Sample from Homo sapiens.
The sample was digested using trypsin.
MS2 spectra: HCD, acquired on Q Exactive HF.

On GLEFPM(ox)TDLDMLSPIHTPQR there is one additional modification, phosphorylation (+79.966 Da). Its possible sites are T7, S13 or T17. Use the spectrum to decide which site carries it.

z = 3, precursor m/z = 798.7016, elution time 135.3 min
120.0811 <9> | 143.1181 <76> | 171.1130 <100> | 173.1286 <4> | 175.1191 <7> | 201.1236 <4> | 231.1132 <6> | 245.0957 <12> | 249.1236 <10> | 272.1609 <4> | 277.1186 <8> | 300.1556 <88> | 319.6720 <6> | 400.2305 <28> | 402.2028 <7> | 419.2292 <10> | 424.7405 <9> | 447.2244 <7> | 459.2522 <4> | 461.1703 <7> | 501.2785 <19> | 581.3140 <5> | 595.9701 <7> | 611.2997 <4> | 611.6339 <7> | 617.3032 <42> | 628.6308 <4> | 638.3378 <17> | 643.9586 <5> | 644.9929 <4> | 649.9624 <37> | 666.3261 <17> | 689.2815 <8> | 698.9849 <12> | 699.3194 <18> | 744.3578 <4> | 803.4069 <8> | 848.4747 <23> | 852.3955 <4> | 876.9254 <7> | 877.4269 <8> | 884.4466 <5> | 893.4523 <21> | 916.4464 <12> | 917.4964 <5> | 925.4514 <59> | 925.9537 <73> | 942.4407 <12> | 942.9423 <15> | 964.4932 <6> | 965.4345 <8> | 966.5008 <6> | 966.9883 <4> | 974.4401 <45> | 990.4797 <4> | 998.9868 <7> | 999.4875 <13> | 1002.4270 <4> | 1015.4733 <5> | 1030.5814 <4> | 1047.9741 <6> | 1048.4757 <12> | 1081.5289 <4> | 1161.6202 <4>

The modification resides on S13; written in full, GLEFPM(ox)TDLDMLS(ph)PIHTPQR. On the basis of y4+ at 501.2785, y5+ at 638.3378 and y7+ at 848.4747, the site that fits is S13, not T17. Agreement with y12++ at 744.3578 and y8+ at 1015.4733 is found for S13 but not for T7.

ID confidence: very high, 99%
Ions assigned:
| m/z | ion |
|---|---|
| 175.12 | y1+ |
| 400.23 | y3+ |
| 501.28 | y4+ |
| 638.34 | y5+ |
| 319.67 | y5++ |
| 848.47 | y7+ |
| 424.74 | y7++ |
| 1015.47 | y8+ |
| 744.36 | y12++ |
| 852.40 | y14++ |
| 974.44 | y16++ |
| 1047.97 | y17++ |
| 698.98 | y17+++ |
| 171.11 | b2+ |
| 300.16 | b3+ |
| 447.22 | b4+ |
| 917.50 | y8-H3PO4+ |
| 459.25 | y8-H3PO4++ |
| 1030.58 | y9-H3PO4+ |
| 1161.62 | y10-H3PO4+ |
| 581.31 | y10-H3PO4++ |
| 803.41 | y14-H3PO4++ |
| 876.93 | y15-H3PO4++ |
| 925.45 | y16-H3PO4++ |
| 942.44 | y16-CH4SO++ |
| 965.43 | y16-H2O++ |
| 998.99 | y17-H3PO4++ |
| 143.12 | a2+ |
| 272.16 | a3+ |
| 419.23 | a4+ |
| 245.10 | internal-PM(ox) |
| 249.12 | internal-EF-CO |
| 277.12 | internal-EF |
| 461.17 | internal-PM(ox)TD |
| 689.28 | internal-PM(ox)TDLD |
| 120.08 | imm(F) |
| 699.32 | y17+++ M+1 |
| 877.43 | y15-H3PO4++ M+1 |
| 925.95 | y16-H3PO4++ M+1 |
| 942.94 | y16-CH4SO++ M+1 |
| 999.49 | y17-H3PO4++ M+1 |
| 1048.48 | y17++ M+1 |